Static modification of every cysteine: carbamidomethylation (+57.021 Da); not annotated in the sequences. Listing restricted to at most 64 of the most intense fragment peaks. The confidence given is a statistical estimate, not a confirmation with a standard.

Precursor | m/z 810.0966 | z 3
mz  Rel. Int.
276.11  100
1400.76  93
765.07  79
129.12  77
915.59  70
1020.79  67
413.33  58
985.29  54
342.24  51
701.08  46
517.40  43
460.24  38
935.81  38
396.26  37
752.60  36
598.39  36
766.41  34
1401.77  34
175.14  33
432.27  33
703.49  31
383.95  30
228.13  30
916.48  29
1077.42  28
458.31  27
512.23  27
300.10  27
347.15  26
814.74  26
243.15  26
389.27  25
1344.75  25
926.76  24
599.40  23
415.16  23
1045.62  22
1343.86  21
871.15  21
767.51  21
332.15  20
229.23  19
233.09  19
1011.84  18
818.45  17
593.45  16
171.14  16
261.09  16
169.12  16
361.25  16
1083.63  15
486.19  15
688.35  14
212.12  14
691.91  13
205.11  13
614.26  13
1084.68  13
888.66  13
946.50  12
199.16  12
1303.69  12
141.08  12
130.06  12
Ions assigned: y1 at 175.14 | y4 at 517.40 | y6 at 703.49 | y7 at 818.45 | y8 at 915.59 | y8^2 at 458.31 | y12 at 1303.69 | y13 at 1400.76 | y13^2 at 701.08 | y14^2 at 765.07 | y15^2 at 814.74 | y16^2 at 871.15 | y17^2 at 935.81 | y18^2 at 985.29 | y19^2 at 1020.79 | y20^2 at 1077.42 | b2 at 129.12 | b3 at 276.11 | b4 at 389.27 | b5 at 460.24 | b7 at 688.35 | y13-H2O^2 at 691.91 | y17-H2O^2 at 926.76 | a4 at 361.25 | a5 at 432.27 | y8 13C at 916.48 | y13 13C at 1401.77
Candidates:
1. GAM(ox)IAVELVKPGTTEPDADLTKR (confident)
Modifications: oxidation on M3
Bonds covered: 15 of 22
From protein: 4-aminobutyrate aminotransferase (gabT, I7FWM6)
Position in protein: 376-398
Measured neutral mass: 2427.268 Da
Order not shown by the fragments: G1-A2, G12-E15, A18-D19, L20-K22

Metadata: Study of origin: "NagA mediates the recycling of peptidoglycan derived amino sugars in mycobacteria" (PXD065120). Sample: Mycolicibacterium smegmatis. Peptides were generated by digestion with trypsin. MS/MS acquired on Orbitrap Fusion. MS2 resolution: low (0.5 m/z tolerance).